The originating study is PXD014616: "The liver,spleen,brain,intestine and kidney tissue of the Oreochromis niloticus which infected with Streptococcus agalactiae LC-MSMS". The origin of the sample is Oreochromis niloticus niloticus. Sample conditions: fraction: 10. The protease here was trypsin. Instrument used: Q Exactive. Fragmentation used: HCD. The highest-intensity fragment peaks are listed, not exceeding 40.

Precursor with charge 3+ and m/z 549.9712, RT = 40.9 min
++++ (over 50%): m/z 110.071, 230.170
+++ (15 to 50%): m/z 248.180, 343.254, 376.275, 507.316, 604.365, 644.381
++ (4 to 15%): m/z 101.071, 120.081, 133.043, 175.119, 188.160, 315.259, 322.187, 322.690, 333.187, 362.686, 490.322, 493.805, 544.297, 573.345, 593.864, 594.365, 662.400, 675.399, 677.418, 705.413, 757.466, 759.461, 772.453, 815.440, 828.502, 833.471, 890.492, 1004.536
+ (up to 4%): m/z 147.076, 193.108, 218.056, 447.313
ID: (+229.16)-LFNTQGNHMK(+229.16) - 99%
Modifications: a TMT 6/10/11-plex tag on the N-terminus and a TMT 6/10/11-plex tag on K10; Calculated mass: 1646.8968 Da; Matched intensity: 74%; Backbone bonds with an ion: 9 of 9; Source protein: Myosin, heavy chain 11a, smooth muscle (MYH11, A0A669CGZ8); Neutral mass: 1646.892 Da
Fragment assignments: 101.071 [immonium Q] | 110.071 [immonium H] | 120.081 [immonium F] | 230.170 [intact tag] | 315.259 [a1+] | 322.690 [y3++] | 343.254 [b1+] | 376.275 [y1+] | 490.322 [b2+] | 507.316 [y2+] | 544.297 [precursor-NH3+++] | 604.365 [b3+] | 644.381 [y3+] | 677.418 [a4+] | 705.413 [b4+] | 815.440 [y5+] | 833.471 [b5+] | 890.492 [b6+] | 1004.536 [b7+]